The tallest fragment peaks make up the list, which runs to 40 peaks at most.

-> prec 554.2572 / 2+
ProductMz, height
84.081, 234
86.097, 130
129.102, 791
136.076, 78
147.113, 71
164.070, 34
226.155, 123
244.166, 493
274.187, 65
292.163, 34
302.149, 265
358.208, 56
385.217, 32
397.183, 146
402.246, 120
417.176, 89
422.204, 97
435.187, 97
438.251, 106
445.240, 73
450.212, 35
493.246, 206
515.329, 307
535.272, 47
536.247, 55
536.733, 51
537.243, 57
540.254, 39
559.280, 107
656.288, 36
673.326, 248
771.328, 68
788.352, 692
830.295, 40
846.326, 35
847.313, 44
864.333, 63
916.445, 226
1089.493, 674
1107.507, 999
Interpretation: [Formyl]-YKDNNSNPK [highly likely]
Molecular formula: C46H70N14O18
Calculated mass: 1106.4993 Da
Matched intensity: 68%
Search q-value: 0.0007
From protein: Conserved repeat domain protein (Fjoh_3952, A5FCV7)
Location: 3173-3181
Order not fixed by the main ion series: none
Matched peaks:
m/z 147.113: y1
m/z 244.166: y2
m/z 358.208: y3
m/z 445.240: y4
m/z 559.280: y5
m/z 673.326: y6
m/z 788.352: y7
m/z 916.445: y8
m/z 435.187: b3
m/z 129.102: y1-H2O
m/z 226.155: y2-H2O
m/z 771.328: y7-NH3
m/z 450.212: y8-NH3^2
m/z 302.149: b2-H2O
m/z 417.176: b3-H2O
m/z 847.313: b7-NH3
m/z 164.070: a1
m/z 292.163: a2
m/z 1107.507: precursor
m/z 84.081: imm. K-NH3
m/z 136.076: imm. Y

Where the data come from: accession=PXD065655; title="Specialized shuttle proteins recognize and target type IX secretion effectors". The sample is from Flavobacterium johnsoniae. Enzyme used for proteolysis: trypsin. Recorded on Q Exactive Plus. Fragment m/z values are singly charged equivalents where a charge could be assigned, and as recorded otherwise.